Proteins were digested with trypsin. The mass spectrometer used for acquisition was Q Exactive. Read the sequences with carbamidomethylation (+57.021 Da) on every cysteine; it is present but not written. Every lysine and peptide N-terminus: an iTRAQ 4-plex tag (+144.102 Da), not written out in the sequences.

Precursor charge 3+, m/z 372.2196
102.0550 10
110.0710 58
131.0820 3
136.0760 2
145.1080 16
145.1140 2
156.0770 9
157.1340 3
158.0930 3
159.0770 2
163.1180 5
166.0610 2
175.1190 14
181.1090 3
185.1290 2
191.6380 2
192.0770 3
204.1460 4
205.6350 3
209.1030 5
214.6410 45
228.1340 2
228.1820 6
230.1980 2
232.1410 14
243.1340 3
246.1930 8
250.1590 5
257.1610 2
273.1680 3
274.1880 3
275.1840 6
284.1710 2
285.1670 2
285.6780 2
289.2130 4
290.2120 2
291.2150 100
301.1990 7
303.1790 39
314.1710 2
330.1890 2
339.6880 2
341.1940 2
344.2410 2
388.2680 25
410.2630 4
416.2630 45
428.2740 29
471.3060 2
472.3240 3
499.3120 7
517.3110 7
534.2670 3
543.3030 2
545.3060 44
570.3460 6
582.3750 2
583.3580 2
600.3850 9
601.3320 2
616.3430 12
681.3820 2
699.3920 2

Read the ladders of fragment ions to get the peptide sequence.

Precursor record: m/z 372.2196 | charge 3+ | neutral mass 1113.637 Da.

y-ion ladder, read starting at the C-terminus, from H2O plus a proton (19.018):
y1 291.2150: +272.1972 = K(+144.10)
y2 428.2740: +137.0590 = H
y3 499.3120: +71.0380 = A
y4 570.3460: +71.0340 = A
y5 699.3920: +129.0460 = E
Final y -> MH+: 415.25 = a gap, not read here

Starting from a proton (1.007), the b series reads from the N-terminus:
b1 232.1410: +231.1337 = S with the terminal +144.10
b2 303.1790: +71.0380 = A
b3 416.2630: +113.0840 = L/I
b4 545.3060: +129.0430 = E
b5 616.3430: +71.0370 = A
From the last b ion to the whole peptide (MH+, less water): 480.29 = a gap, not read here

matched_peptide = SALEAAHK; calculated_mass = 1113.639 Da. These steps cannot tell L from I.

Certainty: high
Marked peaks: 102.0550 imm(E), 110.0710 imm(H), 145.1080 intact tag, 157.1340 internal AL-28, 181.1090 internal AH-28, 185.1290 internal AL, 204.1460 a1, 209.1030 internal AH, 214.6410 y2^2, 232.1410 b1, 243.1340 internal LE, 250.1590 y3^2, 274.1880 y1-17, 275.1840 a2, 285.1670 b2-18, 285.6780 y4^2, 291.2150 y1, 303.1790 b2, 314.1710 internal ALE, 341.1940 y5-18^2, 388.2680 a3, 410.2630 y2-18, 416.2630 b3, 428.2740 y2, 499.3120 y3, 517.3110 a4, 545.3060 b4, 570.3460 y4, 616.3430 b5, 681.3820 y5-18, 699.3920 y5